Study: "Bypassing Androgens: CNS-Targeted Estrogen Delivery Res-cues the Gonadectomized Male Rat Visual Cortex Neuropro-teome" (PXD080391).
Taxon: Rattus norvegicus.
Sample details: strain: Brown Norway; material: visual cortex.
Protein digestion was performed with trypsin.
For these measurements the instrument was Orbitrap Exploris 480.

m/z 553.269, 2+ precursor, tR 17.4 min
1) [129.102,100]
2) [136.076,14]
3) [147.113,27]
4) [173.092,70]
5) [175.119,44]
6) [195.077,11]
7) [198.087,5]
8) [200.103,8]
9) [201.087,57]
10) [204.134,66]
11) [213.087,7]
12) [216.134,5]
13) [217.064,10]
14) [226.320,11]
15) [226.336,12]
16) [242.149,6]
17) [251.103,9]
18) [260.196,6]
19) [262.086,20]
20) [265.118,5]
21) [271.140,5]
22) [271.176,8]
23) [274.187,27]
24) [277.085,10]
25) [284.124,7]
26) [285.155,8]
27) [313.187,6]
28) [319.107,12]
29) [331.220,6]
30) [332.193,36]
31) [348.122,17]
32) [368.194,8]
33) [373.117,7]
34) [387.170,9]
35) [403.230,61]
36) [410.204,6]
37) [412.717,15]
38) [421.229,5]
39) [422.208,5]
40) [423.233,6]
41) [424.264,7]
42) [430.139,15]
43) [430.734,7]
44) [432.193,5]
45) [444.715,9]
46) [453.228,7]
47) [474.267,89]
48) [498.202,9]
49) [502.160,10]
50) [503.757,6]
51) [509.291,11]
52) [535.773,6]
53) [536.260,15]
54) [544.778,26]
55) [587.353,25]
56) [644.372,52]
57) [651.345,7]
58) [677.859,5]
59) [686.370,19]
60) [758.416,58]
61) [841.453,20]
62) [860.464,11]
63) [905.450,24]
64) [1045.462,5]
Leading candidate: AEM[Oxidation]NGLAAQGK
ID confidence: 99%
Calculated monoisotopic mass: 1104.5234 Da
Cleavages seen: 9 of 10
From protein: Fructose-bisphosphate aldolase C (Aldoc, P09117)
Location: 332-342
Order not shown by the fragments: A1-E2
Marked peaks:
129.10: y1-H2O
147.11: y1
173.09: a2
200.10: internal AQ
201.09: b2
204.13: y2
242.15: internal GLA
262.09: internal M[Oxidation]N
271.14: internal AAQ
277.09: internal EM[Oxidation]
284.12: b3-CH4SO
285.16: internal NGL
313.19: internal GLAA
319.11: internal M[Oxidation]NG
332.19: y3
348.12: b3
403.23: y4
421.23: y9-CH4SO++
432.19: internal M[Oxidation]NGL
444.72: y9-NH3++
453.23: y9++
474.27: y5
502.16: b5-NH3
587.35: y6
644.37: y7
758.42: y8
841.45: y9-CH4SO
905.45: y9